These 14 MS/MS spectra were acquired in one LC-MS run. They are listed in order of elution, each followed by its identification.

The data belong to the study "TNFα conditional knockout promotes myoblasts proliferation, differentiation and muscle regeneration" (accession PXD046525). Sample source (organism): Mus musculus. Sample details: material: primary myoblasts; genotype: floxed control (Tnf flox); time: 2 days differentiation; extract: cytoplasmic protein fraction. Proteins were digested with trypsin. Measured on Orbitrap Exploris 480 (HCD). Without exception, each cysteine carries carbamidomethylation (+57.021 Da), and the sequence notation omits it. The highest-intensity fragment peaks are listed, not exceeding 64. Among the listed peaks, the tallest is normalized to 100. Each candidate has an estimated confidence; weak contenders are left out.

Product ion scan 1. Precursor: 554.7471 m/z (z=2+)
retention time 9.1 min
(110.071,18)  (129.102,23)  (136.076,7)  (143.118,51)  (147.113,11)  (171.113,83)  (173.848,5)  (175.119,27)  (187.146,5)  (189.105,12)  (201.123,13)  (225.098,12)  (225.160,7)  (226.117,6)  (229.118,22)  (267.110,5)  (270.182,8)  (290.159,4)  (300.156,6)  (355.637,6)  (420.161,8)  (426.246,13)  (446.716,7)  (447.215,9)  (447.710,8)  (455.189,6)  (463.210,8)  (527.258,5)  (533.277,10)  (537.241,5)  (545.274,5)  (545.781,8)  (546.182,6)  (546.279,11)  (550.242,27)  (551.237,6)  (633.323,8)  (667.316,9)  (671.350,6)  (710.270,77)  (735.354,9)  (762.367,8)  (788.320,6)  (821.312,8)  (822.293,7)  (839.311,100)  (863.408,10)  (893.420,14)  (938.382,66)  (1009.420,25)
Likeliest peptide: VAVECSCQR
Estimated probability: 0.99
Matched intensity: 66%
Peak identities: 143.118 -> a2+ | 171.113 -> b2+ | 175.119 -> y1+ | 201.123 -> int VE-CO | 229.118 -> int VE | 267.110 -> y4-NH3++ | 270.182 -> b3+ | 300.156 -> int AVE | 355.637 -> y5++ | 420.161 -> y6++ | 463.210 -> y3+ | 550.242 -> y4+ | 710.270 -> y5+ | 821.312 -> y6-H2O+ | 822.293 -> y6-NH3+ | 839.311 -> y6+ | 938.382 -> y7+ | 1009.420 -> y8+

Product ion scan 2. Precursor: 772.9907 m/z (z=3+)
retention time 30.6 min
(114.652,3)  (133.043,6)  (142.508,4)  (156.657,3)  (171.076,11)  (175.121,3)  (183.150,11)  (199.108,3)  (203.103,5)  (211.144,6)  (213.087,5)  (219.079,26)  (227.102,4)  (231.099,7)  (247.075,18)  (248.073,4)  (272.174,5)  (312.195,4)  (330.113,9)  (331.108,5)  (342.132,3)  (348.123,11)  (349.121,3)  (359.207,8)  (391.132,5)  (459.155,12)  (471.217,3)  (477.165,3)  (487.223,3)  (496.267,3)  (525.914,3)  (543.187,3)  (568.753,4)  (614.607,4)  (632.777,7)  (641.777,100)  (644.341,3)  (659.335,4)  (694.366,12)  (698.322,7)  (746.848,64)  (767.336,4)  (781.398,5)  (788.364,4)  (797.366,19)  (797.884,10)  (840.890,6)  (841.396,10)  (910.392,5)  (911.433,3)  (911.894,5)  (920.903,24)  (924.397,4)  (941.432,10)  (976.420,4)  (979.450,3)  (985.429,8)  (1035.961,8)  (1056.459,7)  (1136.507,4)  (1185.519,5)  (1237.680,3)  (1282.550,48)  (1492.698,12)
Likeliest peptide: DMTECSTPLPEDCSPTHSPR
Estimated probability: 0.99
Matched intensity: 87%
Peak identities: 133.043 -> C(cam) immonium | 175.121 -> y1+ | 183.150 -> int PL-CO | 199.108 -> int TP | 203.103 -> int TE-CO | 211.144 -> int PL | 213.087 -> int TE-H2O | 219.079 -> a2+ | 227.102 -> int PE | 231.099 -> int TE | 247.075 -> b2+ | 248.073 -> int CS | 272.174 -> y2+ | 312.195 -> int TPL | 330.113 -> b3-H2O+ | 331.108 -> int CST-H2O | 342.132 -> int PED | 348.123 -> b3+ | 349.121 -> int CST | 359.207 -> y3+ | 391.132 -> int TEC | 459.155 -> b4-H2O+ | 471.217 -> y8++ | 477.165 -> b4+ | 496.267 -> y4+ | 632.777 -> y11-H2O++ | 641.777 -> y11++ | 694.366 -> y6+ | 698.322 -> y12++ | 746.848 -> y13++ | 781.398 -> y7+ | 788.364 -> y14-H2O++ | 797.366 -> y14++ | 840.890 -> y15++ | 841.396 -> y15++ isotope | 911.894 -> y16-H2O++ | 920.903 -> y16++ | 924.397 -> y8-NH3+ | 941.432 -> y8+ | 976.420 -> y17-H2O++ | 985.429 -> y17++ | 1035.961 -> y18++ | 1056.459 -> y9+ | 1282.550 -> y11+ | 1492.698 -> y13+

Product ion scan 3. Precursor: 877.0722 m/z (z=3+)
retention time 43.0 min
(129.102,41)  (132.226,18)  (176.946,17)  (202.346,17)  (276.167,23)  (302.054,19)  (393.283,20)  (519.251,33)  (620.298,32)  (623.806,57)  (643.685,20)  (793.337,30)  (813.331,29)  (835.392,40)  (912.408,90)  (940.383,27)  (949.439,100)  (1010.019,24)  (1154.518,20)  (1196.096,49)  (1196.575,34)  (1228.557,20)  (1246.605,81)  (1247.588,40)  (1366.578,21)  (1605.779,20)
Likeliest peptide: DPVGDSQNVLENDPSINSQTQDTR
Estimated probability: 0.90
Matched intensity: 57%
Peak identities: 276.167 -> y2+ | 519.251 -> y4+ | 620.298 -> y5+ | 623.806 -> y11++ | 813.331 -> b8+ | 835.392 -> y7+ | 912.408 -> b9+ | 949.439 -> y8+ | 1154.518 -> b11+ | 1246.605 -> y11+ | 1366.578 -> b13-NH3+

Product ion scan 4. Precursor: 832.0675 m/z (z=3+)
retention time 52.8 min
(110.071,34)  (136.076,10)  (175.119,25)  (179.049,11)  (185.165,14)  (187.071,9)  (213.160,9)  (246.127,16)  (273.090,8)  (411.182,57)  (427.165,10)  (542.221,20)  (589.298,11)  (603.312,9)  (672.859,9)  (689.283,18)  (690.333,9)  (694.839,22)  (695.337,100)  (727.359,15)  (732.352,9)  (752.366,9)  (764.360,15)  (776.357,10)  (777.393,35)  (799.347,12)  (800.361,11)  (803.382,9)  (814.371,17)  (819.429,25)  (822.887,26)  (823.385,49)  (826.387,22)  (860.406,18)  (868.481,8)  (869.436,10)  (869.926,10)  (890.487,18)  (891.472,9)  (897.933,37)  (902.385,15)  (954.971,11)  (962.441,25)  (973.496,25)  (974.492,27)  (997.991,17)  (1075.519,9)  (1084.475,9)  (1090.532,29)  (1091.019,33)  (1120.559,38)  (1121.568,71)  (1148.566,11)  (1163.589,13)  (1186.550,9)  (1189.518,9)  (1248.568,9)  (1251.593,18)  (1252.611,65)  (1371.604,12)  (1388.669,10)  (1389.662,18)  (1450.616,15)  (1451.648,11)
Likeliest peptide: DAQGQSIGHFEFHGDHALLCVR
Estimated probability: 0.90
Matched intensity: 18%
Peak identities: 110.071 -> H immonium | 175.119 -> y1+ | 187.071 -> b2+ | 589.298 -> y10++ | 727.359 -> y12++ | 826.387 -> p-NH3+++ | 860.406 -> y14-H2O++ | 868.481 -> y7+ | 897.933 -> y15++ | 997.991 -> y17++ | 1090.532 -> y19++

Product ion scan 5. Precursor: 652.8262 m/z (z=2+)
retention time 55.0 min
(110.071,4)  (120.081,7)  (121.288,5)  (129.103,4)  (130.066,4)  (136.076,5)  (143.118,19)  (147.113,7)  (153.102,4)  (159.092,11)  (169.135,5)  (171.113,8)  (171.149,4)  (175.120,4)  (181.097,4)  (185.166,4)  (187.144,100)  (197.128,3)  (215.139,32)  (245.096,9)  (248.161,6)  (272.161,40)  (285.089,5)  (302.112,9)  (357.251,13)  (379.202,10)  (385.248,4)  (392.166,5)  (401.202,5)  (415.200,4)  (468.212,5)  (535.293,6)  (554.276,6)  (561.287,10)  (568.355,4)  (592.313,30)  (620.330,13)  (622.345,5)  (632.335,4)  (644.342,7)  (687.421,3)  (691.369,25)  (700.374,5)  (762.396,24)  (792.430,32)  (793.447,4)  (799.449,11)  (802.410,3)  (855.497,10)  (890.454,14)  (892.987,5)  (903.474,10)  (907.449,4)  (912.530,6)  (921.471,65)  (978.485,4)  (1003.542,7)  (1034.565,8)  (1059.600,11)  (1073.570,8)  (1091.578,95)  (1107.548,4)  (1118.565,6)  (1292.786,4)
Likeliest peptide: WDLQAASVVCR
Estimated probability: 0.90
Matched intensity: 15%
Peak identities: 159.092 -> W immonium | 175.120 -> y1+ | 302.112 -> b2+ | 415.200 -> b3+ | 620.330 -> y5+ | 691.369 -> y6+ | 762.396 -> y7+ | 890.454 -> y8+ | 1003.542 -> y9+ | 1118.565 -> y10+

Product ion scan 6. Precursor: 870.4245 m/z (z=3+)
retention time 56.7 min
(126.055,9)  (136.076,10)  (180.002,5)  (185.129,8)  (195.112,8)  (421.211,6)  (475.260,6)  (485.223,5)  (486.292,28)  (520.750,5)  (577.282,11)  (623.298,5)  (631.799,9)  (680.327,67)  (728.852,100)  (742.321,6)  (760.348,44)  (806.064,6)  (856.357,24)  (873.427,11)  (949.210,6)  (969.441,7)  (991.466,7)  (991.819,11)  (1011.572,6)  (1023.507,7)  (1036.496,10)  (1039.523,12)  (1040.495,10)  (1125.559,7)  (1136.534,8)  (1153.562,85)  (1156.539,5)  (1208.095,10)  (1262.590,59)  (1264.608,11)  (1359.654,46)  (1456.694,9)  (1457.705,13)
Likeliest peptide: LALPGHAESYNPPPEYLPTEEER
Estimated probability: 0.90
Matched intensity: 74%
Peak identities: 136.076 -> Y immonium | 185.129 -> b2+ | 195.112 -> int PP | 421.211 -> int PPPE | 577.282 -> b11++ | 631.799 -> y10++ | 680.327 -> y11++ | 728.852 -> y12++ | 760.348 -> y6+ | 873.427 -> y7+ | 1036.496 -> y8+ | 1039.523 -> b10+ | 1136.534 -> b11-NH3+ | 1153.562 -> b11+ | 1156.539 -> y20++ | 1262.590 -> y10+ | 1359.654 -> y11+ | 1456.694 -> y12+ | 1457.705 -> y12+ isotope

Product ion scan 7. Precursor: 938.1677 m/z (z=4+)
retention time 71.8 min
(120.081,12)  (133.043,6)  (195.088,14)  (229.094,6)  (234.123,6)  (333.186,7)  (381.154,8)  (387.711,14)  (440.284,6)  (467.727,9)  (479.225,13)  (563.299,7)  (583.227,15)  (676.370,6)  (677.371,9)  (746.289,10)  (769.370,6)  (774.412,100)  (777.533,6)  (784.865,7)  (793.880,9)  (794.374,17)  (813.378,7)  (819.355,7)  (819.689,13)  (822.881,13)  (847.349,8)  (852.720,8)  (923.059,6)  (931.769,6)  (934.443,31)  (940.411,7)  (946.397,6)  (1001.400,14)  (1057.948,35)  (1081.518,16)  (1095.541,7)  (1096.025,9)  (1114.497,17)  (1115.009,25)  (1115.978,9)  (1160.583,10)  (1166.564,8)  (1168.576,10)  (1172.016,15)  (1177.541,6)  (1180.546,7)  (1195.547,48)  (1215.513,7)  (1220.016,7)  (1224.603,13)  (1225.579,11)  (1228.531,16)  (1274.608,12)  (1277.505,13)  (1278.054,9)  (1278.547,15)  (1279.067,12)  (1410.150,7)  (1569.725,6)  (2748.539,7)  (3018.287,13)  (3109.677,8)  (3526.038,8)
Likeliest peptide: GHADMAYTLDSDPCGHCLIINNVNFCPSSGLGTR
Estimated probability: 0.90
Matched intensity: 58%
Peak identities: 120.081 -> F immonium | 133.043 -> C(cam) immonium | 195.088 -> b2+ | 229.094 -> int NN | 333.186 -> y3+ | 381.154 -> b4+ | 387.711 -> y8++ | 467.727 -> y9++ | 583.227 -> b6+ | 677.371 -> y7+ | 746.289 -> b7+ | 774.412 -> y8+ | 819.355 -> b22+++ | 819.689 -> b22+++ isotope | 847.349 -> b8+ | 934.443 -> y9+ | 1001.400 -> b18++ | 1057.948 -> b19++ | 1081.518 -> y10+ | 1114.497 -> b20++ | 1177.541 -> y11-H2O+ | 1195.547 -> y11+ | 1220.016 -> b22-NH3++ | 1228.531 -> b22++ | 1277.505 -> b12+ | 1278.054 -> b23++ | 1278.547 -> b23++ isotope

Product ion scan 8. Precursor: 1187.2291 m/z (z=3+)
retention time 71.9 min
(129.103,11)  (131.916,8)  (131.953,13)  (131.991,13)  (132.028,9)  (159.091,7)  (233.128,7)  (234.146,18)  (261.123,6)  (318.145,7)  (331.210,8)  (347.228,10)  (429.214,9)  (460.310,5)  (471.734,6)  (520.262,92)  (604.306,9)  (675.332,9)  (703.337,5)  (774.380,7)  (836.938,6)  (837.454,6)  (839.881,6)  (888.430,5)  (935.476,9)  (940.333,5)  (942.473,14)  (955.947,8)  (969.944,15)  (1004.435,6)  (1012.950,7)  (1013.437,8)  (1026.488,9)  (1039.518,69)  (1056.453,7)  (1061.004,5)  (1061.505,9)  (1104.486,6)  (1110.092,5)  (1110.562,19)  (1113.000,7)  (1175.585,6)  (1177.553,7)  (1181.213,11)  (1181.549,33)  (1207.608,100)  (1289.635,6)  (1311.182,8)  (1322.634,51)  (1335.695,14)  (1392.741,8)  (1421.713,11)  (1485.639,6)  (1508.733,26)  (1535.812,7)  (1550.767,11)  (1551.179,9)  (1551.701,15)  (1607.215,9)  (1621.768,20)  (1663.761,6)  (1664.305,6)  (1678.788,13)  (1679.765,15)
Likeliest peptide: LEWLQQHPGEATCAGPYLSVDPAPPAAEQDVGR
Estimated probability: 0.90
Matched intensity: 68%
Peak identities: 159.091 -> W immonium | 233.128 -> int PY-CO | 261.123 -> int PY | 318.145 -> int GPY | 331.210 -> y3+ | 429.214 -> b3+ | 471.734 -> y9++ | 520.262 -> y10++ | 604.306 -> y12++ | 675.332 -> int PYLSVD | 703.337 -> y6+ | 774.380 -> y7+ | 839.881 -> b15++ | 888.430 -> b16++ | 935.476 -> b7+ | 942.473 -> y9+ | 969.944 -> b17++ | 1026.488 -> b18++ | 1039.518 -> y10+ | 1061.004 -> b19-H2O++ | 1061.505 -> b19-NH3++ | 1110.562 -> y11+ | 1181.213 -> p-H2O+++ | 1181.549 -> p-NH3+++ | 1207.608 -> y12+ | 1289.635 -> b11+ | 1322.634 -> y13+ | 1421.713 -> y14+ | 1508.733 -> y15+ | 1621.768 -> b14+ | 1678.788 -> b15+
Likely also present: KECENCDCLQGFQLTHSLGGGTGSGMGTLLISK/3 at m/z 1185.88, with 234.146 -> y2+ | 347.228 -> y3+ | 460.310 -> y4+ | 1335.695 -> y15+ | 1535.812 -> y17+

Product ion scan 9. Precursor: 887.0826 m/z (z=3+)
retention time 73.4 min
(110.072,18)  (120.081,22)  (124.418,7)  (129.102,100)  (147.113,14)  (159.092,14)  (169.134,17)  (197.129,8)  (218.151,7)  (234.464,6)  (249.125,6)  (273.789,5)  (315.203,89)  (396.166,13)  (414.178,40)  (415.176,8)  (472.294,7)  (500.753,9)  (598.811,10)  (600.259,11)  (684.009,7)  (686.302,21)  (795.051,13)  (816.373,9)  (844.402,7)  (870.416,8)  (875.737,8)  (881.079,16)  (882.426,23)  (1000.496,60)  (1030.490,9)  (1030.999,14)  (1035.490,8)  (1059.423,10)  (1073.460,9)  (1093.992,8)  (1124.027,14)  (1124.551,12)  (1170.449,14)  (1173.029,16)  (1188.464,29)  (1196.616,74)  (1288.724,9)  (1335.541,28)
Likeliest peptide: EFHWNTEEDFKPVPECWIPAK
Estimated probability: 0.90
Matched intensity: 81%
Peak identities: 110.072 -> H immonium | 120.081 -> F immonium | 129.102 -> y1-H2O+ | 147.113 -> y1+ | 159.092 -> W immonium | 169.134 -> int PV-CO | 197.129 -> int PV | 218.151 -> y2+ | 249.125 -> a2+ | 315.203 -> y3+ | 396.166 -> b3-H2O+ | 414.178 -> b3+ | 472.294 -> int FKPV | 500.753 -> y8++ | 598.811 -> y10++ | 600.259 -> b4+ | 686.302 -> int PECWI | 795.051 -> y19+++ | 881.079 -> p-H2O+++ | 1000.496 -> y8+ | 1030.490 -> y17++ | 1030.999 -> y17++ isotope | 1170.449 -> b9-H2O+ | 1173.029 -> b18++ | 1188.464 -> b9+ | 1196.616 -> y10+ | 1335.541 -> b10+

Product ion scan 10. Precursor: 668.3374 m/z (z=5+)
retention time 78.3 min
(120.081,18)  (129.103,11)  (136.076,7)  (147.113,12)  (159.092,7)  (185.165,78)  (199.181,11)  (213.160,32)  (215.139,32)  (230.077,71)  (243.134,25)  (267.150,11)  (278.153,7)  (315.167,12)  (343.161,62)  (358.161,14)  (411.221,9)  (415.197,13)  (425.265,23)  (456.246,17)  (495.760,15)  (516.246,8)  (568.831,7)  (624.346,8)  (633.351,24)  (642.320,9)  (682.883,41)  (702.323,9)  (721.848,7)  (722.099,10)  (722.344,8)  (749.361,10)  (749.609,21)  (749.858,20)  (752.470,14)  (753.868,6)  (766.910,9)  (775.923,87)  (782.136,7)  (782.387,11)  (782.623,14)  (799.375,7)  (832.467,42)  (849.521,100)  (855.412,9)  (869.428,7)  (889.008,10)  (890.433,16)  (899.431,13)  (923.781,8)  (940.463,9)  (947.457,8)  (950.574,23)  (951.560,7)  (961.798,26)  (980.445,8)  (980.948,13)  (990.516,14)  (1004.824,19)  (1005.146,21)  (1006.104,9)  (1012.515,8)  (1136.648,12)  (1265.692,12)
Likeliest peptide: VILEDVAM[Oxidation]LHIKPDQFTYTSDHFETIMK
Estimated probability: 0.90
Matched intensity: 20%
Peak identities: 120.081 -> F immonium | 129.103 -> y1-H2O+ | 136.076 -> Y immonium | 147.113 -> y1+ | 185.165 -> a2+ | 213.160 -> b2+ | 278.153 -> y2+ | 890.433 -> y22+++ | 961.798 -> y24+++ | 980.445 -> y16++ | 980.948 -> y16++ isotope | 1004.824 -> y25+++

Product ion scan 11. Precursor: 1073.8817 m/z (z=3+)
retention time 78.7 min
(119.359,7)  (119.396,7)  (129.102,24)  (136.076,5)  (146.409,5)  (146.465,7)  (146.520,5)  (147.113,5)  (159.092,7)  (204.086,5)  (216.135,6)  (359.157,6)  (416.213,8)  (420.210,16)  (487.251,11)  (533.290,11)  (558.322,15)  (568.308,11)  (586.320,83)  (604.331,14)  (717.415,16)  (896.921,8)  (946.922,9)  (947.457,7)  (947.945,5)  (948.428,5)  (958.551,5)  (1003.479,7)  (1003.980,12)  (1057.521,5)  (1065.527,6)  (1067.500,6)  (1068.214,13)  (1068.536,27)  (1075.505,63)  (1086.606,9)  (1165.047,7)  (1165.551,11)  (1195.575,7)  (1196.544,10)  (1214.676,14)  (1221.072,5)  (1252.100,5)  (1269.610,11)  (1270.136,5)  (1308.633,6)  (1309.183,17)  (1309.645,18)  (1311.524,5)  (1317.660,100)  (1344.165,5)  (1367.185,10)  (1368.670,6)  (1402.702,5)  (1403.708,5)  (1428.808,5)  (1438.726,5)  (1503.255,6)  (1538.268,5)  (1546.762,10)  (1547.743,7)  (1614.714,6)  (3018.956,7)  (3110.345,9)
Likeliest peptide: KSEAAVPPWVESHDEETIQQQILALSADK
Estimated probability: 0.99
Matched intensity: 58%
Peak identities: 129.102 -> y1-H2O+ | 147.113 -> y1+ | 159.092 -> W immonium | 216.135 -> b2+ | 359.157 -> int SEAA | 416.213 -> b4+ | 420.210 -> y4+ | 487.251 -> b5+ | 533.290 -> y5+ | 558.322 -> a6+ | 568.308 -> b6-H2O+ | 586.320 -> b6+ | 604.331 -> y6+ | 717.415 -> y7+ | 946.922 -> b17++ | 958.551 -> y9+ | 1003.479 -> b18++ | 1003.980 -> b18++ isotope | 1067.500 -> b19++ | 1068.214 -> p-NH3+++ | 1086.606 -> y10+ | 1195.575 -> b21++ | 1214.676 -> y11+ | 1252.100 -> b22++ | 1308.633 -> b23++ | 1317.660 -> y23++ | 1344.165 -> b24++ | 1367.185 -> y24++ | 1402.702 -> y25++ | 1428.808 -> y13+

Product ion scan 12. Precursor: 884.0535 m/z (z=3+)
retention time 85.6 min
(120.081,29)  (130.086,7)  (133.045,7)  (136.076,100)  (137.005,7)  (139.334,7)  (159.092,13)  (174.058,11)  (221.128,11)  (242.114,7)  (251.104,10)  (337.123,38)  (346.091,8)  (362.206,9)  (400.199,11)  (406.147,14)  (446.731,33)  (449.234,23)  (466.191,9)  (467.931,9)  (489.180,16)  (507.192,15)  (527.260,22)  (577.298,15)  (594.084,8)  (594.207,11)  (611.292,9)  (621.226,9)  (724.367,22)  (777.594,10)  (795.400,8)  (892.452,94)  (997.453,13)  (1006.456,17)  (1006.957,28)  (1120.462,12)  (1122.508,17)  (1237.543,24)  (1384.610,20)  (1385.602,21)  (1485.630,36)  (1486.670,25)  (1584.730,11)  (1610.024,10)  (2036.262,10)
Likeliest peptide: [Acetyl]-MYSTNPGSWVTFDDDPAFQSSQK
Estimated probability: 0.99
Matched intensity: 81%
Peak identities: 120.081 -> F immonium | 130.086 -> y1-NH3+ | 136.076 -> Y immonium | 159.092 -> W immonium | 174.058 -> b1+ | 242.114 -> int PGS | 251.104 -> int YS | 337.123 -> b2+ | 346.091 -> int DDD | 362.206 -> y3+ | 406.147 -> b3-H2O+ | 446.731 -> y8++ | 449.234 -> y4+ | 466.191 -> int YSTN | 507.192 -> b4-H2O+ | 527.260 -> int PGSWV | 577.298 -> y5+ | 621.226 -> b5-H2O+ | 724.367 -> y6+ | 795.400 -> y7+ | 892.452 -> y8+ | 997.453 -> y18-H2O++ | 1006.456 -> y18++ | 1006.957 -> y18++ isotope | 1122.508 -> y10+ | 1237.543 -> y11+ | 1384.610 -> y12+ | 1385.602 -> y12+ isotope | 1485.630 -> y13+ | 1584.730 -> y14+

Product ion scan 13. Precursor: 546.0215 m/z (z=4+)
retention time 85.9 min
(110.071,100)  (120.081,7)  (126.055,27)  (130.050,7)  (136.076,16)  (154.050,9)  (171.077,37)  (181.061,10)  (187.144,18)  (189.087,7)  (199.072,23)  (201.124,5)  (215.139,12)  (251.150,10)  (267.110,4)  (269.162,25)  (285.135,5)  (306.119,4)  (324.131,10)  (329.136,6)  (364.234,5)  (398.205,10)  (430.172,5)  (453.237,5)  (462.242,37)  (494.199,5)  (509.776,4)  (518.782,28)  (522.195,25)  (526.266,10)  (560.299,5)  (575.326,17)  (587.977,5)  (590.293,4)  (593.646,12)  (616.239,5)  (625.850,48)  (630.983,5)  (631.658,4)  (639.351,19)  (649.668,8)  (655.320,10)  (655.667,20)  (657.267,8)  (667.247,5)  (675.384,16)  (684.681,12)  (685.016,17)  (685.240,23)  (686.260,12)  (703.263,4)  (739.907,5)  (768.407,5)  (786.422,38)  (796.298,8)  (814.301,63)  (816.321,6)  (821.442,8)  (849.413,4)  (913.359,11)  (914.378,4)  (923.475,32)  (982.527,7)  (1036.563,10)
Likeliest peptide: ESGEHYEVTLLHFLQEHL
Estimated probability: 0.99
Matched intensity: 76%
Peak identities: 110.071 -> H immonium | 120.081 -> F immonium | 136.076 -> Y immonium | 187.144 -> int TL-CO | 189.087 -> a2+ | 199.072 -> b2-H2O+ | 201.124 -> int VT | 215.139 -> int TL | 251.150 -> y2-H2O+ | 267.110 -> int EH | 269.162 -> y2+ | 285.135 -> int HF | 306.119 -> int GEH-H2O | 324.131 -> int GEH | 364.234 -> int LLH | 398.205 -> y3+ | 430.172 -> int EHY | 453.237 -> y7-H2O++ | 462.242 -> y7++ | 509.776 -> y8-H2O++ | 518.782 -> y8++ | 522.195 -> b5-H2O+ | 526.266 -> y4+ | 575.326 -> y9++ | 593.646 -> y14+++ | 625.850 -> y10++ | 639.351 -> y5+ | 655.667 -> y16+++ | 675.384 -> y11++ | 684.681 -> y17+++ | 685.016 -> y17+++ isotope | 703.263 -> b6+ | 739.907 -> y12++ | 768.407 -> y6-H2O+ | 786.422 -> y6+ | 814.301 -> b7-H2O+ | 821.442 -> y13++ | 913.359 -> b8-H2O+ | 923.475 -> y7+ | 1036.563 -> y8+

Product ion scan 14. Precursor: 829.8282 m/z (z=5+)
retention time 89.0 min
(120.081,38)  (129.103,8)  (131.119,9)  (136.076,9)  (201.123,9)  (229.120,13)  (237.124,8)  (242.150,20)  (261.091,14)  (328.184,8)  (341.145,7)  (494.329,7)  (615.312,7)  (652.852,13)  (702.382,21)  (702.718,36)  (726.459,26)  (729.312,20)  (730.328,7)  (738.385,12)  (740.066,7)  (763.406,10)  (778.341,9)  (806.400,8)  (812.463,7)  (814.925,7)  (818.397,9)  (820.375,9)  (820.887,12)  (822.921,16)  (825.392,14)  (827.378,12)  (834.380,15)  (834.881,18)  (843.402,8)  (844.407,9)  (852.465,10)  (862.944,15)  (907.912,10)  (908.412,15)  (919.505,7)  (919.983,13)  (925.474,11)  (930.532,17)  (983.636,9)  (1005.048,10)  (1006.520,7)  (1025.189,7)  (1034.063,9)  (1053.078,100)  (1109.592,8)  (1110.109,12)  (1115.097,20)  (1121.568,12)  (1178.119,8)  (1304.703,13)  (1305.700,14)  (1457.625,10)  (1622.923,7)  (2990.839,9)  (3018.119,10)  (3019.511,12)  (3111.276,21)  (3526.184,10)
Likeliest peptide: LQAEDGHWAGDYGGPLFLLPGLLITCHISHISLPAGYR
Estimated probability: 0.90
Matched intensity: 42%
Peak identities: 120.081 -> F immonium | 136.076 -> Y immonium | 242.150 -> b2+ | 702.382 -> y19+++ | 702.718 -> y19+++ isotope | 729.312 -> b14++ | 740.066 -> y20+++ | 763.406 -> y7+ | 806.400 -> y14++ | 834.380 -> b16++ | 834.881 -> b16++ isotope | 862.944 -> y15++ | 907.912 -> b17++ | 908.412 -> b17++ isotope | 919.505 -> y16++ | 1053.078 -> y19++ | 1109.592 -> y20++ | 1457.625 -> b14+